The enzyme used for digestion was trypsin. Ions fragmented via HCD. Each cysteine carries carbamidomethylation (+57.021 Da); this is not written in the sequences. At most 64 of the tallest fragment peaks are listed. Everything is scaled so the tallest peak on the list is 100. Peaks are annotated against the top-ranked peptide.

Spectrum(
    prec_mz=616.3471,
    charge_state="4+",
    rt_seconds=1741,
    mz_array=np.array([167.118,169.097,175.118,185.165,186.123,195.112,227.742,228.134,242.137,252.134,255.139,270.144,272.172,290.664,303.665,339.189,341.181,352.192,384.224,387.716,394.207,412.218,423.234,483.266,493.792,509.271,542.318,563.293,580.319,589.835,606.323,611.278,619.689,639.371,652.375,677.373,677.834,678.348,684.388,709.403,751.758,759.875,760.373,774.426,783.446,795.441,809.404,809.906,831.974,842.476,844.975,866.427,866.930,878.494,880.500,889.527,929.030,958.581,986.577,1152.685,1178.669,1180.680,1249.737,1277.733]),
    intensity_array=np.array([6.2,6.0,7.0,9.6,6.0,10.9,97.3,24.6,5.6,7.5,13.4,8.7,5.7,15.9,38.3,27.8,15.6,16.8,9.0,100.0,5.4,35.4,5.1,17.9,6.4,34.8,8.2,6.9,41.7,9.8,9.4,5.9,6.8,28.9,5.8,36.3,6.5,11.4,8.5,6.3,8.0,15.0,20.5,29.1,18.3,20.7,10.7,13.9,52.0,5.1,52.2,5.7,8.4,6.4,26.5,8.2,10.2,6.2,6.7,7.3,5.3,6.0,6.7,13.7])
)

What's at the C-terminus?
R = arginine.

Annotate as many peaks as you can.
167.118 = PP-CO internal; 169.097 = b2; 175.118 = y1; 195.112 = PP internal; 242.137 = y4++; 252.134 = b3-H2O; 270.144 = b3; 290.664 = y5++; 339.189 = y6++; 341.181 = b4; 384.224 = a5; 387.716 = y7++; 394.207 = b5-H2O; 412.218 = b5; 483.266 = y4; 509.271 = b6; 563.293 = y5-NH3; 580.319 = y5; 606.323 = b7; 619.689 = y18+++; 677.373 = y6; 684.388 = y20+++; 774.426 = y7; 783.446 = y15++; 795.441 = b17++; 831.974 = y16++; 844.975 = b18++; 880.500 = y17++; 929.030 = y18++

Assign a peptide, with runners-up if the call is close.
APTAAPPPPPPSRPGVVVPPPPPNR
Match probability: 98%

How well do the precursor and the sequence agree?
Since the calculated m/z is 616.3471, the error works out to 0.0 ppm.